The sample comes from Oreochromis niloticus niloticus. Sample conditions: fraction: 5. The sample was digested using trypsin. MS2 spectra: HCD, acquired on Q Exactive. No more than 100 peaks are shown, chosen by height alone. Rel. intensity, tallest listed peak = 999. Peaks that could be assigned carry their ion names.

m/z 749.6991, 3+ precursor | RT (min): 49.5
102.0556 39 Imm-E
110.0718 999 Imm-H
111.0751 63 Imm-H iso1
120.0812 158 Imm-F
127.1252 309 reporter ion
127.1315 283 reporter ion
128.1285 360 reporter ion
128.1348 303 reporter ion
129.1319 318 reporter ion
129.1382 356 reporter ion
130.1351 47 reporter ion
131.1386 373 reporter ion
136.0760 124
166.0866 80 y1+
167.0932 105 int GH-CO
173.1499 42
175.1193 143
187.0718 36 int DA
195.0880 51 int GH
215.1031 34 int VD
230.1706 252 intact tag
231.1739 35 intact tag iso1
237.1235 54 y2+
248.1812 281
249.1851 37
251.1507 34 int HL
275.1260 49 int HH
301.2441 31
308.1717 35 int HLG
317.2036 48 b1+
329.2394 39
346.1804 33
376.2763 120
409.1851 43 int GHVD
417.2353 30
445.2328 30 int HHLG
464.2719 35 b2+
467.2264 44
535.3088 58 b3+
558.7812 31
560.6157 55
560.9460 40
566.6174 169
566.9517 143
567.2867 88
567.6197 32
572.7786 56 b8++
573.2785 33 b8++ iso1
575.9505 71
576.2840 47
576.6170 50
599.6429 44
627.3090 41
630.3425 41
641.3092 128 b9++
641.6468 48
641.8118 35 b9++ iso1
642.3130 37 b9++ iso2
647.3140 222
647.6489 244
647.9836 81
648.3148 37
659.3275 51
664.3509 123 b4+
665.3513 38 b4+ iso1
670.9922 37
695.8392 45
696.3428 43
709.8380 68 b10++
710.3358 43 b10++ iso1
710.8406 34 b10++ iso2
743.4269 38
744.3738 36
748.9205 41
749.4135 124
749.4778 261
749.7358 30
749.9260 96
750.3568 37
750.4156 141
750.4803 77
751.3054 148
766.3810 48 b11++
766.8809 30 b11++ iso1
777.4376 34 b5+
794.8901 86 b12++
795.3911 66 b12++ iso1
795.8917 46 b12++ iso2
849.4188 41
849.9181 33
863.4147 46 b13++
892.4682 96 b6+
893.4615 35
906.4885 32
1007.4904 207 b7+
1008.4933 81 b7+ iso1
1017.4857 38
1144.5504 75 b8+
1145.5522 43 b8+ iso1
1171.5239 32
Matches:
- (+229.16)-SFAELDDHHHLGHVDAAF, probability 99%
Modifications: a TMT 6/10/11-plex tag on the N-terminus | Chemical formula: C98[13C]4H144N27[15N]O30 | Calculated mass: 2246.0708 Da | Error: +2.1 ppm | Matched intensity: 61% | Cleavages seen: 15 of 17 | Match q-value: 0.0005 | Protein match: Hemopexin (hpxa, A0A669C9W7) | Precursor neutral mass: 2246.075 Da | Termini: one end was not made by the enzyme | Order not fixed by the main ion series: V14-A16